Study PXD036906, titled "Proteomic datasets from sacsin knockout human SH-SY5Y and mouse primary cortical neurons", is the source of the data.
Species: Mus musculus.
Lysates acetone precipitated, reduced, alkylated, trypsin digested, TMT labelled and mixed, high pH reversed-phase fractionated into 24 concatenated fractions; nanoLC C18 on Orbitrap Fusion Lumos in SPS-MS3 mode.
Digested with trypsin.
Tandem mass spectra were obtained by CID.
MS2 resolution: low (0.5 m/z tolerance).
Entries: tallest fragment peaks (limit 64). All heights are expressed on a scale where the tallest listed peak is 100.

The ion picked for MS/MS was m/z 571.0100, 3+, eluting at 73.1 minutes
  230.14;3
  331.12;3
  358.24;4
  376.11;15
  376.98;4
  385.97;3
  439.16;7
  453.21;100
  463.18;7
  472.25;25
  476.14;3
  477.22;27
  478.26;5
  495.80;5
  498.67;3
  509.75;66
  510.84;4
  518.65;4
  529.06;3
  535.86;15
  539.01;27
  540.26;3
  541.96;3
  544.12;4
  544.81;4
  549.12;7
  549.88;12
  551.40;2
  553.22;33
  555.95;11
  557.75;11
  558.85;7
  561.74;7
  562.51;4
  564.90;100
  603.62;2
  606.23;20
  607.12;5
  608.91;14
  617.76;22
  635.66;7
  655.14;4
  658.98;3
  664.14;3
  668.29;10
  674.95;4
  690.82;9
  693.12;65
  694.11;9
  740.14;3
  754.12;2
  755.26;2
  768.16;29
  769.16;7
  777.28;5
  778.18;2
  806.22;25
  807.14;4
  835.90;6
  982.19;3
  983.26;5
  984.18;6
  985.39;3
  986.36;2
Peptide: [TMT6plex]-TPLGGIHLSETK[TMT6plex]
Certainty: near certain, 99%
Modified residues: a TMT 6/10/11-plex tag on the N-terminus and a TMT 6/10/11-plex tag on K12 | Precursor error: +0.0 ppm | Cleavages seen: 9 of 11 | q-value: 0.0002 | From protein: Disco interacting protein 2 homolog C (Dip2c, E9PWR4) | Organism: Mus musculus | Residues whose order the peaks leave open: P2-G4
Peak assignments: b1 331.12 | y1 376.11 | y1 iso1 376.98 | b7²⁺ 453.21 | y6²⁺ 472.25 | y2 477.22 | y2 iso1 478.26 | b8²⁺ 509.75 | b9²⁺ 553.22 | y8²⁺ 557.75 | precursor-H2O³⁺ 564.90 | y3 606.23 | y3 iso1 607.12 | b10-H2O²⁺ 608.91 | b10²⁺ 617.76 | b5 655.14 | b11²⁺ 668.29 | y11²⁺ 690.82 | y4 693.12 | y4 iso1 694.11 | b6 768.16 | b6 iso1 769.16 | y5 806.22 | y5 iso1 807.14